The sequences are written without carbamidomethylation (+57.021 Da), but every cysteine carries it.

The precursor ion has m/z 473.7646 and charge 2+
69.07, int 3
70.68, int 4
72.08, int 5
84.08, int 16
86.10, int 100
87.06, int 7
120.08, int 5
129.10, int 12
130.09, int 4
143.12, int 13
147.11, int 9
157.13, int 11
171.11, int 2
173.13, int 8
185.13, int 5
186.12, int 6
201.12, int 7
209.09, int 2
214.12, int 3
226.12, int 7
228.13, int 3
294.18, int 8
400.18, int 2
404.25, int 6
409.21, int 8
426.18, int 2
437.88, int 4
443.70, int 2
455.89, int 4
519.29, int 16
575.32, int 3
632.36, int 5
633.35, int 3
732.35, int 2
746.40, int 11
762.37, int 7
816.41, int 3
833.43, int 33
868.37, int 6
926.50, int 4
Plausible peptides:
#1 ISNLDGTVK | firm, 99%
Mods: none | Chemical formula: C40H71N11O15 | Theoretical neutral mass: 945.5131 Da | Backbone bonds with an ion: 5 of 8 | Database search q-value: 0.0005 | Source protein: Fur family transcriptional regulator, ferric uptake regulator (SAMN05444388_108109, A0A1M6PK40) | Location: 58-66 | Taxon: Flavobacterium johnsoniae | Order taken from the database: L4-D5, G6-V8
Matched peaks: [(147.11, "y1"), (404.25, "y4"), (632.36, "y6"), (746.40, "y7"), (833.43, "y8"), (201.12, "b2"), (129.10, "y1-H2O"), (130.09, "y1-NH3"), (816.41, "y8-NH3"), (173.13, "a2"), (228.13, "internal NL"), (400.18, "internal NLDG"), (72.08, "imm. V"), (84.08, "imm. K-NH3"), (86.10, "imm. L/I"), (87.06, "imm. N")]

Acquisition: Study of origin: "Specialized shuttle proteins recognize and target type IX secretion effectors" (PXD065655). Species: Flavobacterium johnsoniae. Sample conditions: strain: CJ1827 (streptomycin-resistant derivative of ATCC 17061); material: cell lysate; medium: Casitone Yeast Extract (CYE); extract: anti-GFP co-immunoprecipitation after DSSO cross-linking. Digested with trypsin. Run on Q Exactive Plus. Charge deconvolution was applied to those fragments whose charge was readable.